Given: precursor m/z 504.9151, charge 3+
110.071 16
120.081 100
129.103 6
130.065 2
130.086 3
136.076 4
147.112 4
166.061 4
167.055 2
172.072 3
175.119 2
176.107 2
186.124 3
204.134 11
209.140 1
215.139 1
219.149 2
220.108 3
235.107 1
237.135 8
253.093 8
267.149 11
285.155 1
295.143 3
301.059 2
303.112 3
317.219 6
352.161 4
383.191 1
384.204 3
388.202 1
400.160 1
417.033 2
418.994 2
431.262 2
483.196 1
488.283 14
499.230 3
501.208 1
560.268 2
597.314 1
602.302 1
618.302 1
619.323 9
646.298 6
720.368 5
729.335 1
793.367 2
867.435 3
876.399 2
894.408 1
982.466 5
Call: FFVHDFTMGNLGK
ID confidence: firm, 99%
PTMs: none; Theoretical neutral mass: 1511.7231 Da; Error: +0.2 ppm; Backbone bonds with an ion: 11 of 12; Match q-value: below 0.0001; Source protein: G domain-containing protein (LtaPh_3551800, A0A640KTU8); Species: Leishmania tarentolae; Neutral mass: 1511.723 Da; Residues whose order the peaks leave open: none
Ions assigned:
147.112	y1
204.134	y2
317.219	y3
431.262	y4
488.283	y5
619.323	y6
720.368	y7
867.435	y8
982.466	y9
560.268	y10++
295.143	b2
646.298	b5
793.367	b6
894.408	b7
129.103	y1-H2O
130.086	y1-NH3
186.124	y2-H2O
602.302	y6-NH3
876.399	b7-H2O
267.149	a2
618.302	a5
172.072	internal GN
209.140	internal VH-CO
237.135	internal VH
253.093	internal HD
285.155	internal GNL
303.112	internal MGN
352.161	internal VHD
384.204	internal FVH
400.160	internal HDF
499.230	internal FVHD
501.208	internal HDFT
110.071	imm H
120.081	imm F

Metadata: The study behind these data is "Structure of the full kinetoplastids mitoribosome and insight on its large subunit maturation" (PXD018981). Organisms in this study: Leishmania tarentolae and Trypanosoma cruzi cruzi. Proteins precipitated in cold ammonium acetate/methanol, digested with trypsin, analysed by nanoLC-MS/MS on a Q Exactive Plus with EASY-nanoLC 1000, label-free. Proteins were cut into peptides with trypsin. Method used for fragmentation: HCD.